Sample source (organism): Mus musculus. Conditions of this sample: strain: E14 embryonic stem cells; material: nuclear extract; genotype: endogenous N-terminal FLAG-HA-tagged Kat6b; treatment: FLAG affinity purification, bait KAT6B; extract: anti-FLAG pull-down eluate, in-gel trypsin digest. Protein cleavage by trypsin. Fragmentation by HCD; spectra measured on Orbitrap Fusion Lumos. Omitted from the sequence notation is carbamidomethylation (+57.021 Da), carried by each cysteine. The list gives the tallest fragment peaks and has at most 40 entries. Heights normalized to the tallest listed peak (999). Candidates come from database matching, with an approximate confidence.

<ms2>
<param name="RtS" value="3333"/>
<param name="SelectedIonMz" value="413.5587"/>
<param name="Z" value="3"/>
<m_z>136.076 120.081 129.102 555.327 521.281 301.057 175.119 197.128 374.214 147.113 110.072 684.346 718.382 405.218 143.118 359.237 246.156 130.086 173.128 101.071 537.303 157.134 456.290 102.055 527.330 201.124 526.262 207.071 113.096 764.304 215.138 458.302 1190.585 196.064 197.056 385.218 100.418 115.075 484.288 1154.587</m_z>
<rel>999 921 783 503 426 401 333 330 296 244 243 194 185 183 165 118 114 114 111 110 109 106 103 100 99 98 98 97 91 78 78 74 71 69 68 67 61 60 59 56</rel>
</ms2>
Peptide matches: {"IRDVAYFQAR": "almost certain"}
Molecular formula: C56H87N17O15
Calculated monoisotopic mass: 1237.6568 Da
Precursor error: -2.0 ppm
Share of listed intensity explained: 52%
Bonds covered: 7 of 9
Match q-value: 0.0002
Protein: Anaphase-promoting complex subunit 5 (Anapc5, Q8BTZ4)
Location: 695-704
Precursor neutral mass: 1237.654 Da
Stretches of unproven order: I1-D3
Annotated peaks:
101.071 → imm Q
120.081 → imm F
136.076 → imm Y
175.119 → y1+
246.156 → y2+
374.214 → y3+
385.218 → b3+
456.290 → a4+
484.288 → b4+
521.281 → y4+
527.330 → a5+
555.327 → b5+
684.346 → y5+
718.382 → b6+